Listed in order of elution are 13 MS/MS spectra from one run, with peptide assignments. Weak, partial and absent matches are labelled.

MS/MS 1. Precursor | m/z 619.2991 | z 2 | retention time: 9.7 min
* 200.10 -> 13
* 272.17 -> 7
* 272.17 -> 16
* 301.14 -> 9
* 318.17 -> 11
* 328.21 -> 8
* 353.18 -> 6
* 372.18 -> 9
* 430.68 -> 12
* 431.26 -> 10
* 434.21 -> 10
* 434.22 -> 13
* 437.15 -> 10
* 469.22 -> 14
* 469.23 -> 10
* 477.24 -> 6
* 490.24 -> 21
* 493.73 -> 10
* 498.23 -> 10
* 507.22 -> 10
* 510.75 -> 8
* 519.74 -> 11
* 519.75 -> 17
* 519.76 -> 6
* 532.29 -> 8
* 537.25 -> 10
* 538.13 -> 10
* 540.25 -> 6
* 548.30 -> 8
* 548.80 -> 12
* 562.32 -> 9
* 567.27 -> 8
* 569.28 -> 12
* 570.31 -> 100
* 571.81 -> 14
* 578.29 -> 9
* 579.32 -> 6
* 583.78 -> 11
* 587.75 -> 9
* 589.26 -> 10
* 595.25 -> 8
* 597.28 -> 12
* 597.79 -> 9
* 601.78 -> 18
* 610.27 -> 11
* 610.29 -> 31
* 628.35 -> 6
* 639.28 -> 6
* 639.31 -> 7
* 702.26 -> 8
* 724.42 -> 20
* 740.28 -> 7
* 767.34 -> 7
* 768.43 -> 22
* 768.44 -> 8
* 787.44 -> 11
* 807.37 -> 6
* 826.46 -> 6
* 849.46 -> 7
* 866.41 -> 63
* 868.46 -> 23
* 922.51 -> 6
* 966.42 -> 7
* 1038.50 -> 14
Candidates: {"AQTAPTKTS[Phospho]PR": "probable"}
Peak assignments: b2 (200.10) | y2 (272.17) | b3 (301.14) | b4 (372.18) | y8(2+) (469.22) | b5 (469.23) | y9-H2O(2+) (510.75) | y9(2+) (519.75) | prec-H3PO4(2+) (570.31) | y10(2+) (583.78) | prec-H2O(2+) (610.29) | y7-H3PO4 (768.44) | y7 (866.41) | b9-H3PO4 (868.46) | b9 (966.42) | y9 (1038.50)

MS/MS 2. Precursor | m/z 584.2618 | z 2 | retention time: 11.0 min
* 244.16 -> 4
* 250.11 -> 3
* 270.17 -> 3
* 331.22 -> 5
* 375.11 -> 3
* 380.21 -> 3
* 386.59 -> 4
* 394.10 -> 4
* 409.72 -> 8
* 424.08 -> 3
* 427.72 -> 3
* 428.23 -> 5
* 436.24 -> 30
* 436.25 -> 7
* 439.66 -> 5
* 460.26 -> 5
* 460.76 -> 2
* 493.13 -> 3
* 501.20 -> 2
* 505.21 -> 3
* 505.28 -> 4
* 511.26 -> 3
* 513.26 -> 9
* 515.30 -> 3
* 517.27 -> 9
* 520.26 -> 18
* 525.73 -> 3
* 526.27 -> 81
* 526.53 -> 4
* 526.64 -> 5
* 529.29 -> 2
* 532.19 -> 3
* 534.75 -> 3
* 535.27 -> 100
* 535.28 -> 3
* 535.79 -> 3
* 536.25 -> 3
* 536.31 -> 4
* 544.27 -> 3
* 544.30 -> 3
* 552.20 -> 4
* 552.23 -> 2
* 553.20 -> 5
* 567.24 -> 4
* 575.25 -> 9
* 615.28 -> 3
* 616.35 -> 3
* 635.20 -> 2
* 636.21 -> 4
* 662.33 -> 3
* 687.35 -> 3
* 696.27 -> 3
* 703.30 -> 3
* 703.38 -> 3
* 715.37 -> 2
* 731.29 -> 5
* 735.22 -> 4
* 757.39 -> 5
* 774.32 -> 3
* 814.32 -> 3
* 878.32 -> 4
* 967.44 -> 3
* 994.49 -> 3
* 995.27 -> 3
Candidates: {"[Acetyl]-SS[Phospho]PASTPSRR": "likely", "[Acetyl]-S[Phospho]SPASTPSRR": "unlikely"}
The fragments leave the site open.
Peak assignments, taking the likeliest candidate: y2 (331.22) | b3 (394.10) | y8-NH3(2+) (427.72) | y8(2+) (436.24) | y4 (515.30) | prec-H3PO4(2+) (535.27) | prec-H2O(2+) (575.25) | y5 (616.35) | b6-H2O (635.20) | y6 (703.38) | y7-NH3 (757.39)

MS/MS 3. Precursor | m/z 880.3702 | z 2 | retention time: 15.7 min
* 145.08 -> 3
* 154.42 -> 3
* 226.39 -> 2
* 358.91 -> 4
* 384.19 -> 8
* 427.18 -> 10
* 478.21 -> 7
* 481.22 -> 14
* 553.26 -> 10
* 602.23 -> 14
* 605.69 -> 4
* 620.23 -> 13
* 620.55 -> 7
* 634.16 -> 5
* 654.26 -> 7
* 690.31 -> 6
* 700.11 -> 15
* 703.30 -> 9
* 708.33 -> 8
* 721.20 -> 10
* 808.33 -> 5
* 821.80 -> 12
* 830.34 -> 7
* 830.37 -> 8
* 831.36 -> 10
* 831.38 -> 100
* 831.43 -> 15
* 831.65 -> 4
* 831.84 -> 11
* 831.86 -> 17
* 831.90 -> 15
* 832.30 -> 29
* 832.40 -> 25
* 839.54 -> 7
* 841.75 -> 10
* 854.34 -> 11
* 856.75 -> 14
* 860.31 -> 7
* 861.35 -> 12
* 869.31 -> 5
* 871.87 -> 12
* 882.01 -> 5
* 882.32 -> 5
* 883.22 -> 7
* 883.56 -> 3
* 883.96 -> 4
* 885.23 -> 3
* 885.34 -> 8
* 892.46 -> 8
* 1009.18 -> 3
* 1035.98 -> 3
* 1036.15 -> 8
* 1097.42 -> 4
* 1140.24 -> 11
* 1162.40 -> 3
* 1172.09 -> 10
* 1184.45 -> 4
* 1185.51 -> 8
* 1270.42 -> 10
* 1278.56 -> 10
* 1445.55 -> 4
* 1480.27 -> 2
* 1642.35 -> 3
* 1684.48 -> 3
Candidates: {"S[Phospho]QVSEEEGKEVESDK": "unlikely", "SQVS[Phospho]EEEGKEVESDK": "unlikely"}
The fragments leave the site open.
Peak assignments, taking the likeliest candidate: b4-H3PO4 (384.19) | y4 (478.21) | prec-H3PO4(2+) (831.38) | b7 (869.31) | prec-NH3(2+) (871.87) | y11 (1278.56)

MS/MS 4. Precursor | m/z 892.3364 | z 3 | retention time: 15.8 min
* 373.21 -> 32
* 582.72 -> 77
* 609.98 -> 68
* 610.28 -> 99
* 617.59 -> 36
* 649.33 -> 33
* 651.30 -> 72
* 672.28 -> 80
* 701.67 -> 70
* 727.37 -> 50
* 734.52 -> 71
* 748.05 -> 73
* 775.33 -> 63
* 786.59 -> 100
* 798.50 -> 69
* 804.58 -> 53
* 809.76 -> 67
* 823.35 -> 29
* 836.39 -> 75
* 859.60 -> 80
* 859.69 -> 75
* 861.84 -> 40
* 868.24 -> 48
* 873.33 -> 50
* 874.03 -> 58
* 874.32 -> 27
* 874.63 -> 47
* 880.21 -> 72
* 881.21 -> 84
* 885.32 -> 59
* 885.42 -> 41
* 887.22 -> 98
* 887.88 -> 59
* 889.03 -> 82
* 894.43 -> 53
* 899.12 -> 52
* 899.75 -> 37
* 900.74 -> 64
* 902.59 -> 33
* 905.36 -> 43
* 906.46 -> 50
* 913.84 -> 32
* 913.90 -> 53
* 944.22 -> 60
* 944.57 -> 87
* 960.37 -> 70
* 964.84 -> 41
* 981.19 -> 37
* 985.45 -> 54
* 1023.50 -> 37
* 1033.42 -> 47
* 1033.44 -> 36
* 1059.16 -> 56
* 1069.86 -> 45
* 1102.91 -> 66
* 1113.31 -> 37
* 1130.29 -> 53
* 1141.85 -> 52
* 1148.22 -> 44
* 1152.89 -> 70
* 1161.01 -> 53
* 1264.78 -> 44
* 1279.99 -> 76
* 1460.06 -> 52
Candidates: {"RPSTAVDEEDEDS[Phospho]PSEC[Carbamidomethyl]HT[Phospho]PEK": "unlikely", "RPSTAVDEEDEDS[Phospho]PS[Phospho]EC[Carbamidomethyl]HTPEK": "unlikely"}
The fragments leave the site open.
Peak assignments, taking the likeliest candidate: y3 (373.21) | y9(2+) (582.72) | b7 (727.37) | prec-H3PO4(3+) (859.69) | b9 (985.45) | b19-H3PO4(2+) (1102.91)

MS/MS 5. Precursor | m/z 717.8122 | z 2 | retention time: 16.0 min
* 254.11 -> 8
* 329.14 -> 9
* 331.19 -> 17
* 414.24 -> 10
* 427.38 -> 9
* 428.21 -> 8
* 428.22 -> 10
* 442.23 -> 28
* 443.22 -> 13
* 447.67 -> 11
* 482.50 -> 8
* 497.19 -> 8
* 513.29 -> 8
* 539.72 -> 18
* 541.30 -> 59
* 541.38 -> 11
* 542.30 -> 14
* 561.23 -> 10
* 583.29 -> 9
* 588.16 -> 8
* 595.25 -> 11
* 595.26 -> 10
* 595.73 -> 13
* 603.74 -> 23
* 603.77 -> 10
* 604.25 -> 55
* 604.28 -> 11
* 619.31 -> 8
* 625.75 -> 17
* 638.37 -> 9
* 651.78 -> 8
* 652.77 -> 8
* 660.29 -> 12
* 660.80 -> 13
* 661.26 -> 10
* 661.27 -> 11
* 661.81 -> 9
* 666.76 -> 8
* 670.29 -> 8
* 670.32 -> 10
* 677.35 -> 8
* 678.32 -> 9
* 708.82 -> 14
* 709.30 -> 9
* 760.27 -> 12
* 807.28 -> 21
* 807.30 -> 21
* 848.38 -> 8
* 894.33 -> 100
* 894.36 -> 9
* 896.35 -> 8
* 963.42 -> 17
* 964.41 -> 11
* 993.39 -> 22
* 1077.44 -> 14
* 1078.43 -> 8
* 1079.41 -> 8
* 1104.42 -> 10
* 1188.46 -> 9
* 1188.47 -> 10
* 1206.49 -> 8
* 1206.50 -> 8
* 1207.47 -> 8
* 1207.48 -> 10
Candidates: {"LAEQVSSY[Phospho]NESK": "probable"}
Peak assignments: int. AEQ (329.14) | int. AEQV (428.22) | b4 (442.23) | y7(2+) (447.67) | b5 (541.30) | y9(2+) (561.23) | y10(2+) (625.75) | y11(2+) (661.27) | prec-H2O(2+) (708.82) | prec-NH3(2+) (709.30) | y6 (807.28) | y7 (894.33) | y8 (993.39) | y9-NH3 (1104.42)

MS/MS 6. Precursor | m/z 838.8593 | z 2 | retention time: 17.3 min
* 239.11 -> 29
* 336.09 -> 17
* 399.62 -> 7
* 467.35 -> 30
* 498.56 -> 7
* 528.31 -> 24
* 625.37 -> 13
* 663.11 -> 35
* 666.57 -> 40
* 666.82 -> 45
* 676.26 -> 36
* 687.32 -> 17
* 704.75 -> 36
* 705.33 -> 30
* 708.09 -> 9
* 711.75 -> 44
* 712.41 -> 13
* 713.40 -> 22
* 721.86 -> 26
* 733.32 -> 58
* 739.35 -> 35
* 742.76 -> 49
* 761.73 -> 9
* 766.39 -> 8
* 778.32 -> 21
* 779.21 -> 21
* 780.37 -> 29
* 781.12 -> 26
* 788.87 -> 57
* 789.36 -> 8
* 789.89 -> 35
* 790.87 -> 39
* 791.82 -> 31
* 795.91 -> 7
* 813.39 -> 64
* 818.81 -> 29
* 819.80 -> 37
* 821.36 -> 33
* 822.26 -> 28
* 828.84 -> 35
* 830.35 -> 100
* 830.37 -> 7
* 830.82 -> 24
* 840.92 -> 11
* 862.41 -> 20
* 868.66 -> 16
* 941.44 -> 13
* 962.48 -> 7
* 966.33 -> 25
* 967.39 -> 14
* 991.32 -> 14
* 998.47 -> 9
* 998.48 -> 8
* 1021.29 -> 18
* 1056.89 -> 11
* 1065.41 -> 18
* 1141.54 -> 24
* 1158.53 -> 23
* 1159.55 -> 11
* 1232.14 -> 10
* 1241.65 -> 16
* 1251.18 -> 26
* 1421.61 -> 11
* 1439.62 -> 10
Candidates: {"THS[Phospho]LC[Carbamidomethyl]NGDSPGPVQK": "probable", "T[Phospho]HSLC[Carbamidomethyl]NGDSPGPVQK": "unlikely"}
The fragments leave the site open.
Peak assignments, taking the likeliest candidate: b2 (239.11) | y5 (528.31) | y6 (625.37) | y7 (712.41) | y14-H3PO4(2+) (739.35) | prec-NH3(2+) (830.35) | y10 (998.48) | y11 (1158.53)

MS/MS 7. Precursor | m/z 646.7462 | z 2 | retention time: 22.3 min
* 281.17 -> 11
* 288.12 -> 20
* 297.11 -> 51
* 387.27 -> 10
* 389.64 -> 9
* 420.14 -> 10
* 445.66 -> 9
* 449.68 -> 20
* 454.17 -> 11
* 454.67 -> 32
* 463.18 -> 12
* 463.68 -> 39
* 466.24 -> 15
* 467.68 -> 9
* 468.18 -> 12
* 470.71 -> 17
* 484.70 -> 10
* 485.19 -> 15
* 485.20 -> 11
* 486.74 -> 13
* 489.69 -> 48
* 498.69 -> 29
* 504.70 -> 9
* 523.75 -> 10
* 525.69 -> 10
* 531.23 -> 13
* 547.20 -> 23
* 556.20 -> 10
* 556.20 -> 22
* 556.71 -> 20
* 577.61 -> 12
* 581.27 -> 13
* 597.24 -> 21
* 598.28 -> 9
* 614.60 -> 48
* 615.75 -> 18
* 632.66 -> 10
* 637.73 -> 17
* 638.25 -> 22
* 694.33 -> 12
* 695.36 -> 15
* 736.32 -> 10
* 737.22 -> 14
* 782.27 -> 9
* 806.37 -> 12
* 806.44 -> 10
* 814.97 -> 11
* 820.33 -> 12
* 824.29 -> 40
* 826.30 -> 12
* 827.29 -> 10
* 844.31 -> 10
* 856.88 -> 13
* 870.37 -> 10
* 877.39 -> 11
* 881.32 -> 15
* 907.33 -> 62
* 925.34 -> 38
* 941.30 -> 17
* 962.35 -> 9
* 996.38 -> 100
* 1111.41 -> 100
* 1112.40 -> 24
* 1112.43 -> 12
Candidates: {"GLHGTDY[Phospho]TADY": "confident"}
Peak assignments: int. TAD (288.12) | y2 (297.11) | b8-H2O(2+) (454.17) | b8(2+) (463.18) | b5 (466.24) | b9-H2O(2+) (489.69) | b9(2+) (498.69) | b10-H2O(2+) (547.20) | b10(2+) (556.20) | b6 (581.27) | prec-H2O(2+) (637.73) | b7 (824.29) | b8-H2O (907.33) | b8 (925.34) | b9 (996.38) | b10 (1111.41)

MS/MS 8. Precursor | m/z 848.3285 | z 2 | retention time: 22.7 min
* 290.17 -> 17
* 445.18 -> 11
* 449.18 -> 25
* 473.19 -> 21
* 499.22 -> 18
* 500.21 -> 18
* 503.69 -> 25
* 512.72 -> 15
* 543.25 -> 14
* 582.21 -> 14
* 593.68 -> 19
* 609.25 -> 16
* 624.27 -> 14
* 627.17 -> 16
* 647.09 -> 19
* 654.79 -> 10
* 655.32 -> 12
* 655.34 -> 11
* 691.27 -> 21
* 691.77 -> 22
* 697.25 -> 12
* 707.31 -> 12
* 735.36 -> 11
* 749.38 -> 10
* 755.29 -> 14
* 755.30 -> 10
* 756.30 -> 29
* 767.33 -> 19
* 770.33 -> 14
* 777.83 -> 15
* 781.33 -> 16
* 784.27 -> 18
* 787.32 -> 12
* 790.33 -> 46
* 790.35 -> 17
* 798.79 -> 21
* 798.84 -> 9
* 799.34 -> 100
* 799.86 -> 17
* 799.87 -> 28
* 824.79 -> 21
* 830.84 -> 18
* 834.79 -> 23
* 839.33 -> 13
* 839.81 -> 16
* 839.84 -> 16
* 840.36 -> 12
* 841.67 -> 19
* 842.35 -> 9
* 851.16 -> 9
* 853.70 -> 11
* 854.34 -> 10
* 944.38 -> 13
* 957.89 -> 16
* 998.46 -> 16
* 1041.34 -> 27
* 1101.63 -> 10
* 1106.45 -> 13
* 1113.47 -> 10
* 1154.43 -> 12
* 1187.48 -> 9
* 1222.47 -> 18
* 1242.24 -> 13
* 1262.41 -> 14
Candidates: {"ADGATS[Phospho]DDLDLHDDR": "likely", "ADGAT[Phospho]SDDLDLHDDR": "unlikely"}
The fragments leave the site open.
Peak assignments, taking the likeliest candidate: y5 (655.32) | y11(2+) (691.27) | y13(2+) (755.30) | y6 (770.33) | prec-H3PO4(2+) (799.34) | prec-H2O(2+) (839.33) | prec-NH3(2+) (839.81) | y8 (998.46) | b10 (1041.34) | y9 (1113.47) | b11 (1154.43)

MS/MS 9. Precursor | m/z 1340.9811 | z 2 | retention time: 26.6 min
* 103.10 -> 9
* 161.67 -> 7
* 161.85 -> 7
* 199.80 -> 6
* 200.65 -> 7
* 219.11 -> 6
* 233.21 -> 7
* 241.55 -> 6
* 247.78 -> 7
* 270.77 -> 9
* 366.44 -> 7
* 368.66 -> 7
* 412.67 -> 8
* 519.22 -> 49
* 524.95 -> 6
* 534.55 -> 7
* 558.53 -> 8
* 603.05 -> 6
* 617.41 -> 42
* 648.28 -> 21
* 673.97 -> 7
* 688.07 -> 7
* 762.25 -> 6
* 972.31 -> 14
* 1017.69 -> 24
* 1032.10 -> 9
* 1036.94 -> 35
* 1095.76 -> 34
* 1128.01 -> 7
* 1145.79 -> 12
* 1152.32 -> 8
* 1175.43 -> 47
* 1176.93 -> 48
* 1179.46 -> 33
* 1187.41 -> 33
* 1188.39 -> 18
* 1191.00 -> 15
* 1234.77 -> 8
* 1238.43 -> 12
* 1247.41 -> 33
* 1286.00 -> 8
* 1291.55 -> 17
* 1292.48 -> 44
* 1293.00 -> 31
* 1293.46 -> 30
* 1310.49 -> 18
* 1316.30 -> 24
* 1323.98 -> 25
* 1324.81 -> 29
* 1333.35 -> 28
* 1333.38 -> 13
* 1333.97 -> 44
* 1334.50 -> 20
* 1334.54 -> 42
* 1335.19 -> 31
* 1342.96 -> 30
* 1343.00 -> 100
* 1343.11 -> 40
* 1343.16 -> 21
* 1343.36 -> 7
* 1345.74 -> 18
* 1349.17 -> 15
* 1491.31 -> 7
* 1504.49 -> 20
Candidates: {"DHFYSDDDAIEADS[Phospho]EGDAEPC[Carbamidomethyl]DK": "possible", "DHFY[Phospho]SDDDAIEADSEGDAEPC[Carbamidomethyl]DK": "unlikely"}
The fragments leave the site open.
Peak assignments, taking the likeliest candidate: y4 (519.22) | b10 (1179.46) | y10 (1187.41)

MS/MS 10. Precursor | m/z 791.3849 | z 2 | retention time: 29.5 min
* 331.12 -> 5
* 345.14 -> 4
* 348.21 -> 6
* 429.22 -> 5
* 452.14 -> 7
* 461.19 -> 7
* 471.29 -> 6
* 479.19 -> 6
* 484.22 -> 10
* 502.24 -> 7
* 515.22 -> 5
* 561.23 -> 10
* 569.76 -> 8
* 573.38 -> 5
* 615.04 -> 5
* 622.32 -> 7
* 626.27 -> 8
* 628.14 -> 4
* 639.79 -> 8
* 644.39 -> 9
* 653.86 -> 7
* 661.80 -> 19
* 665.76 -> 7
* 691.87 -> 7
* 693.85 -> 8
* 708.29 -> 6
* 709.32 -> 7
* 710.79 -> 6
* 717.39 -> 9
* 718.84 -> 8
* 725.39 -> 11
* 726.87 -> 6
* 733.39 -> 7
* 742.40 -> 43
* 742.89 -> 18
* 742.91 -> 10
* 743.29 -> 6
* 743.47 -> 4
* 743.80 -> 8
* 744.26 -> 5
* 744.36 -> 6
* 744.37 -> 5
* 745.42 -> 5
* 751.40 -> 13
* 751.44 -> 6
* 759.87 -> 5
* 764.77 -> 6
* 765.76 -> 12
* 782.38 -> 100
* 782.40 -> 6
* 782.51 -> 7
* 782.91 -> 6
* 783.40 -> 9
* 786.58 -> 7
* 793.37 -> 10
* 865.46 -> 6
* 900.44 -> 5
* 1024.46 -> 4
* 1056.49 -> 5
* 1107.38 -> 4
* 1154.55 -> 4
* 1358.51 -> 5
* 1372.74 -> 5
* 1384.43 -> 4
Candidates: {"ESQRS[Phospho]GNVAELALK": "possible", "ES[Phospho]QRSGNVAELALK": "unlikely"}
The fragments leave the site open.
Peak assignments, taking the likeliest candidate: b3 (345.14) | b4-NH3 (484.22) | b10-NH3(2+) (561.23) | b11(2+) (626.27) | y6 (644.39) | b12(2+) (661.80) | b13-H2O(2+) (709.32) | y13(2+) (726.87) | prec-H3PO4(2+) (742.40) | y7 (743.47) | prec-H2O(2+) (782.38)

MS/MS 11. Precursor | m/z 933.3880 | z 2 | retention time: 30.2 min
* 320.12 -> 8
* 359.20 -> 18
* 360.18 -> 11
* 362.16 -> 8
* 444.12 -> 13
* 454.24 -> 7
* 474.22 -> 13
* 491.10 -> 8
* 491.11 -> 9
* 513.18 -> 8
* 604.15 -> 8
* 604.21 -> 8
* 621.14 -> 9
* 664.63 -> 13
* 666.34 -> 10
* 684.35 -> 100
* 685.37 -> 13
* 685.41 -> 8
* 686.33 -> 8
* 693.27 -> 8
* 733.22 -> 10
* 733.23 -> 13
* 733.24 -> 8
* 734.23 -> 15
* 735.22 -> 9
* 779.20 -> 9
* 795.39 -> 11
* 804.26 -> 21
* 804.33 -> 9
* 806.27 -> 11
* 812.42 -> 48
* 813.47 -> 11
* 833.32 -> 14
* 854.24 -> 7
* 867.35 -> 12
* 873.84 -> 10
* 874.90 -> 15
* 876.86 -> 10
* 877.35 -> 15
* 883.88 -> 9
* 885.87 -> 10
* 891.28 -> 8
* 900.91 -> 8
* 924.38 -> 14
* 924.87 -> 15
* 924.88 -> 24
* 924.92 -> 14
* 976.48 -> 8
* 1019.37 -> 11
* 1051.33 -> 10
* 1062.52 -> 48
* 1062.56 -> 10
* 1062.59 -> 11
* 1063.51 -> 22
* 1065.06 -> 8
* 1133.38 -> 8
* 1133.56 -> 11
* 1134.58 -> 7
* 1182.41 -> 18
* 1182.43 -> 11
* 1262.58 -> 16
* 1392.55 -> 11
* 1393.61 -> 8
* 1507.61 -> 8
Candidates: {"ISC[Carbamidomethyl]Y[Phospho]EASYQPLDPDK": "confident"}
Peak assignments: y3 (359.20) | int. Y[Phospho]EA (444.12) | y4 (474.22) | int. SC[Carbamidomethyl]Y[Phospho] (491.10) | int. C[Carbamidomethyl]Y[Phospho]EA (604.15) | y6-H2O (666.34) | y6 (684.35) | b5 (733.23) | y7-NH3 (795.39) | b6 (804.26) | y7 (812.42) | y13(2+) (833.32) | y14(2+) (876.86) | y14(2+) M+1 (877.35) | prec-H2O(2+) (924.38) | prec-NH3(2+) (924.88) | y9 (1062.52) | y10 (1133.56) | b9 (1182.41) | y11 (1262.58) | b11 (1392.55) | b12 (1507.61)

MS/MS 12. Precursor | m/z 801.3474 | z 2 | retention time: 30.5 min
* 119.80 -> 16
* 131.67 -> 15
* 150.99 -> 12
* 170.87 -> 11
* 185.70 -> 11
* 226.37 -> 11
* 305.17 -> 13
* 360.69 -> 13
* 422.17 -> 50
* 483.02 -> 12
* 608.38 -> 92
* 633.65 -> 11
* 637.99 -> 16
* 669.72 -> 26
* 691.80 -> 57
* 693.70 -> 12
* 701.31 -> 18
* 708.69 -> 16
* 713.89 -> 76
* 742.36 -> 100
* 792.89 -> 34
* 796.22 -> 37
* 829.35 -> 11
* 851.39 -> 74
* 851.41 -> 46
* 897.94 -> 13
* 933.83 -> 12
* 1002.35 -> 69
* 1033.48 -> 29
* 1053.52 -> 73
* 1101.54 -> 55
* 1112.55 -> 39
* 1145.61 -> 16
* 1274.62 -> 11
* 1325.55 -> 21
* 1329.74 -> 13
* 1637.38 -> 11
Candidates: {"SNGYEEAY[Phospho]SVFKK": "likely", "S[Phospho]NGYEEAYSVFKK": "unlikely"}
The fragments leave the site open.
Peak assignments, taking the likeliest candidate: b4 (422.17) | y5 (608.38) | y11-H2O(2+) (691.80) | y6 (851.41) | y8-H2O (1033.48)

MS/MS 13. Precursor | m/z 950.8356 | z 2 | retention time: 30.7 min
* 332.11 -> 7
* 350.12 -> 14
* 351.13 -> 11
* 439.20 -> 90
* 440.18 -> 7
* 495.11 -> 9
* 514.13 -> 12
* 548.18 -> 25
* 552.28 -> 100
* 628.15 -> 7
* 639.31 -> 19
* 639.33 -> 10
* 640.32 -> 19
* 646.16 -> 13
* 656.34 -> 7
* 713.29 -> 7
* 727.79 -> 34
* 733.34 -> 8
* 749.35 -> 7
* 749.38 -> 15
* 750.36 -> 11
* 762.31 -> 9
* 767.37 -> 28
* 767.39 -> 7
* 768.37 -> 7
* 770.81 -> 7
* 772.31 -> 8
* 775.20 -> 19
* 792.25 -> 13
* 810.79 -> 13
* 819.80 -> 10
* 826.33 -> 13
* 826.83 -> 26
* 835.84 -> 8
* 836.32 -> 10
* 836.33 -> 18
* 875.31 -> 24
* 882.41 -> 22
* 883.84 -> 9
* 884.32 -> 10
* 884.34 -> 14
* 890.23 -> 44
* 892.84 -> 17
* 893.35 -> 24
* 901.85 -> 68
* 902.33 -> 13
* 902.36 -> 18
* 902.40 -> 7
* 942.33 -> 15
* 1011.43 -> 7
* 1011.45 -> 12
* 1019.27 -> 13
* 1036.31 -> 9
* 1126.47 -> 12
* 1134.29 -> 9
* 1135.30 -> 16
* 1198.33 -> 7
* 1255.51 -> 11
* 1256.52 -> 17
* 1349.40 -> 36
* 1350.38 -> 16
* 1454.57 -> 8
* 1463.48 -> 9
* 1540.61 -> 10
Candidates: {"YFQISQDEDESES[Phospho]ED": "possible", "YFQISQDEDES[Phospho]ESED": "possible"}
The fragments leave the site open.
Peak assignments, taking the likeliest candidate: y3-H3PO4 (332.11) | b3 (439.20) | y5-H3PO4 (548.18) | b4 (552.28) | y5-H2O (628.15) | b5 (639.31) | y5 (646.16) | b6-H2O (749.35) | b6 (767.37) | y6 (775.20) | y7-H3PO4 (792.25) | b7 (882.41) | y7 (890.23) | prec-H3PO4(2+) (901.85) | prec-NH3(2+) (942.33) | b8 (1011.45) | y8 (1019.27) | y9-H3PO4 (1036.31) | b9 (1126.47) | y9 (1134.29) | b10 (1255.51) | b10 M+1 (1256.52) | y11 (1349.40) | b12-NH3 (1454.57) | b13-H3PO4 (1540.61)

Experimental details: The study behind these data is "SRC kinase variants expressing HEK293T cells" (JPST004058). Sample source (organism): Homo sapiens. Experimental condition: strain: HEK293T; material: cell lysate; extract: TiO2 phosphopeptide enrichment. Digestion enzyme: trypsin.